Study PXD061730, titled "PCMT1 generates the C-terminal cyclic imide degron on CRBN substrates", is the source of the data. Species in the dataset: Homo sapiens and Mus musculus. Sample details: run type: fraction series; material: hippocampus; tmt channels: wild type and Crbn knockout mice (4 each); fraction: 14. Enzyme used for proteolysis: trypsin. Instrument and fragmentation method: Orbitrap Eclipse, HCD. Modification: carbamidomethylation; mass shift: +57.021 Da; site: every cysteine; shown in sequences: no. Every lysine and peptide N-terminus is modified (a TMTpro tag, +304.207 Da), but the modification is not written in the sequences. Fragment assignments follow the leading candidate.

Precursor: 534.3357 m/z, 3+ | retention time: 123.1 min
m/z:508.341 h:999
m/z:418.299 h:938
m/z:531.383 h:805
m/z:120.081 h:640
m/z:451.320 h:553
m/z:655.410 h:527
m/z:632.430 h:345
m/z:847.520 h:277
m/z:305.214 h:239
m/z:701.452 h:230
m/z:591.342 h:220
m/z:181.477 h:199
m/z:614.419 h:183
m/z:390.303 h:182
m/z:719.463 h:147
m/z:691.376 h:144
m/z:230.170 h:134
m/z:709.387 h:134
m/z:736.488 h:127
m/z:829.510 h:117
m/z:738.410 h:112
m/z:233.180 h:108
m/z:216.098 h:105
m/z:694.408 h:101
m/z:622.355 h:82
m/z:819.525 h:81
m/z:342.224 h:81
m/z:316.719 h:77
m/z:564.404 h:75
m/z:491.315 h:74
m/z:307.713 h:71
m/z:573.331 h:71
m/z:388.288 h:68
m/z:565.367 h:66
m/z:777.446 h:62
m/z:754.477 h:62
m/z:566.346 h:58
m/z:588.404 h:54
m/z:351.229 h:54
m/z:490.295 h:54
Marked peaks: 451.320 = y1, 508.341 = y2, 655.410 = y3, 754.477 = y4, 418.299 = b1, 531.383 = b2, 632.430 = b3, 719.463 = b4, 847.520 = b5, 491.315 = y2-NH3, 614.419 = b3-H2O, 701.452 = b4-H2O, 829.510 = b5-H2O, 390.303 = a1, 819.525 = a5, 216.098 = SQ internal, 120.081 = Imm-F, 305.214 = cleaved tag
Peptide: LITSQVFGK - 99%
PTMs: only the fixed ones | Chemical formula: C62[13C]14H127N13[15N]4O19 | Theoretical neutral mass: 1599.9845 Da | Precursor mass error: +0.5 ppm | Share of listed intensity explained: 75% | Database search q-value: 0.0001 | Precursor neutral mass: 1599.985 Da